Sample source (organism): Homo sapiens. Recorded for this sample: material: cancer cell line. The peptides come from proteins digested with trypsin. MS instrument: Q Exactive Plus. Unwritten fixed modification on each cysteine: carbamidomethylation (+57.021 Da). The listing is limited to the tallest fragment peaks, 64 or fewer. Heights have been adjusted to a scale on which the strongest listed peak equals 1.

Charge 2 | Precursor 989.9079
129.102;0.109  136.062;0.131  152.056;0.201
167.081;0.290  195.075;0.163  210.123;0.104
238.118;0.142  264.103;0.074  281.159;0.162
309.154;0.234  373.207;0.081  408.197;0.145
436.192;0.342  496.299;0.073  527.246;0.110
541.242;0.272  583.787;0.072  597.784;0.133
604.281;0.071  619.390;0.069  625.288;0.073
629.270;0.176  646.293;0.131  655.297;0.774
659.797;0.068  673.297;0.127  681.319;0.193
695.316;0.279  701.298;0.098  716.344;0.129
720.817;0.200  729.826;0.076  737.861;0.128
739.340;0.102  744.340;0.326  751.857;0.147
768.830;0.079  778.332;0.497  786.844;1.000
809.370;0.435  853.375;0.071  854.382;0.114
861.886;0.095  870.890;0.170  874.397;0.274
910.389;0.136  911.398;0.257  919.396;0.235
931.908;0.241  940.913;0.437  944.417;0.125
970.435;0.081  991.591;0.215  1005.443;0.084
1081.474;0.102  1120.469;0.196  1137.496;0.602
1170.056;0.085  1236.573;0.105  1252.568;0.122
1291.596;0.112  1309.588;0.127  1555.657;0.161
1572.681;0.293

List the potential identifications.
AS(ph)PAPGSGHPEGPGAHLDMN
How sure: confident
Close rivals: n/a

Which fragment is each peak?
[(238.118, "b3-98"), (264.103, "y2"), (309.154, "b4-98"), (436.192, "internal PGSGH"), (629.270, "y5"), (695.316, "b16-98^2"), (701.298, "y14-17^2"), (744.340, "b9-98"), (751.857, "b17-98^2"), (778.332, "y16-17^2"), (786.844, "y16^2"), (809.370, "b18-98^2"), (854.382, "y8"), (861.886, "y18-18^2"), (870.890, "y18^2"), (911.398, "y9"), (940.913, "parent-98^2"), (970.435, "b11-98"), (1120.469, "y11-17"), (1137.496, "y11"), (1252.568, "b15-98"), (1555.657, "y16-17"), (1572.681, "y16")]

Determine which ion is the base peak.
Peak m/z 786.844 -> y16^2: the last 16 residues (PGSGHPEGPGAHLDMN), charge 2+.